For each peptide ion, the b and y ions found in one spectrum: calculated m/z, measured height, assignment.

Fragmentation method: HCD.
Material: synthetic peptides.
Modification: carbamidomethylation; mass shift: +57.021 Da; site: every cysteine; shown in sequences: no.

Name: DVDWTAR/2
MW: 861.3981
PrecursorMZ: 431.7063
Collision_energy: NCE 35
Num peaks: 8
175.1190 29 y1
215.1026 20 b2
246.1561 10 y2
330.1296 3 b3
347.2037 30 y3
533.2831 71 y4
648.3100 100 y5
747.3784 1 y6

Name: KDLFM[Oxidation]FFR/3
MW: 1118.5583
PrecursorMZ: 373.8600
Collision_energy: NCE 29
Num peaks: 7
175.1190 45 y1
244.1292 28 b2
322.1874 54 y2
357.2133 19 b3
469.2558 100 y3
504.2816 43 b4
616.2912 9 y4

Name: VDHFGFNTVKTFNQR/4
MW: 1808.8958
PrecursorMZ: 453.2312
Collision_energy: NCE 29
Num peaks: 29
175.1190 10 y1
215.1026 2 b2
282.6481 1 y4++
303.1775 21 y2
333.1719 3 y5++
352.1616 27 b3
352.1635 27 b6++
397.2194 55 y6++
409.1850 5 b7++
417.2205 26 y3
446.7536 28 y7++
497.2774 40 y8++
499.2299 8 b4
532.6074 3 y13+++
554.2989 36 y9++
556.2514 43 b5
564.2889 37 y4
570.9498 17 y14+++
573.2905 1 b10++
627.8331 3 y10++
656.3439 8 y11++
665.3365 100 y5
703.3198 23 b6
729.8781 13 y12++
793.4315 52 y6
817.3628 9 b7
892.4999 7 y7
918.4105 3 b8
1017.4789 1 b9

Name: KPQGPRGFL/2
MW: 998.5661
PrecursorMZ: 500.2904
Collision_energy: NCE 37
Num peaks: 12
132.1019 4 y1
226.1550 8 b2
279.1703 1 y2
354.2136 2 b3
387.7165 1 y7++
434.7430 3 b8++
436.2429 20 y8++
508.2878 1 b5
589.3456 6 y5
646.3671 48 y6
774.4257 43 y7
871.4785 100 y8

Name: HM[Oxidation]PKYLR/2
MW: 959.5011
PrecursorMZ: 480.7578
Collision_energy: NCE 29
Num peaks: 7
175.1190 7 y1
285.1016 30 b2
338.7107 1 y5++
412.2284 18 y6++
451.2664 3 y3
676.4141 100 y5
823.4495 8 y6

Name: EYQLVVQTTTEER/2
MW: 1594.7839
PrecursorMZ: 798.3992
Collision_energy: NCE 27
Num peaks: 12
421.1718 34 b3
534.2518 30 y4
534.2559 30 b4
588.3170 11 y10++
633.3243 14 b5
635.2995 18 y5
736.3472 22 y6
864.4058 51 y7
963.4742 100 y8
1062.5426 39 y9
1062.5466 39 b9
1175.6266 15 y10

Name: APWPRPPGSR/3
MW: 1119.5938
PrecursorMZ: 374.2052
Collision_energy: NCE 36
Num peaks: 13
169.0972 7 b2
175.1190 20 y1
208.6162 1 y4++
257.1426 12 y5++
262.1510 1 y2
319.1725 3 y3
335.1932 6 y6++
383.7196 100 y7++
416.2252 12 y4
476.7592 47 y8++
513.2780 75 y5
525.2856 7 y9++
766.4318 1 y7

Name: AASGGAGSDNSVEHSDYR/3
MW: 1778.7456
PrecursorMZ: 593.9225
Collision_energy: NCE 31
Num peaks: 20
143.0815 54 b2
175.1190 10 y1
230.1135 18 b3
338.1823 95 y2
344.1565 9 b5
415.1936 4 b6
453.2092 5 y3
540.2413 23 y4
553.7467 16 y9++
611.2602 19 y10++
654.7762 20 y11++
674.2740 14 b9
677.3002 30 y5
683.2869 100 y12++
718.8055 26 y13++
747.3162 52 y14++
775.8270 57 y15++
806.3428 33 y6
819.3430 83 y16++
905.4112 14 y7

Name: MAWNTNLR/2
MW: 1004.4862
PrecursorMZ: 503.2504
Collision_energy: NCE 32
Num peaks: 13
175.1190 11 y1
203.0849 29 b2
288.2030 5 y2
309.1719 1 y5++
389.1642 7 b3
402.2459 9 y3
437.7301 1 y7++
503.2936 43 y4
604.2548 1 b5
617.3365 97 y5
803.4158 100 y6
831.3818 1 b7
874.4530 48 y7

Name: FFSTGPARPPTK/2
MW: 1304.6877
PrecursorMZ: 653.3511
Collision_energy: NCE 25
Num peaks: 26
147.1128 6 y1
248.1605 1 y2
295.1441 65 b2
345.2133 5 y3
382.1761 22 b3
383.7321 4 y7++
412.2429 9 y8++
442.2660 42 y4
462.7667 20 y9++
483.2238 2 b4
506.2827 85 y10++
529.7745 2 b10++
540.2453 9 b5
579.8170 34 y11++
598.3671 10 y5
637.2980 1 b6
669.4042 4 y6
708.3351 2 b7
766.4570 82 y7
823.4785 79 y8
864.4363 31 b8
924.5261 40 y9
961.4890 2 b9
1011.5582 100 y10
1158.6266 3 y11
1159.5895 7 b11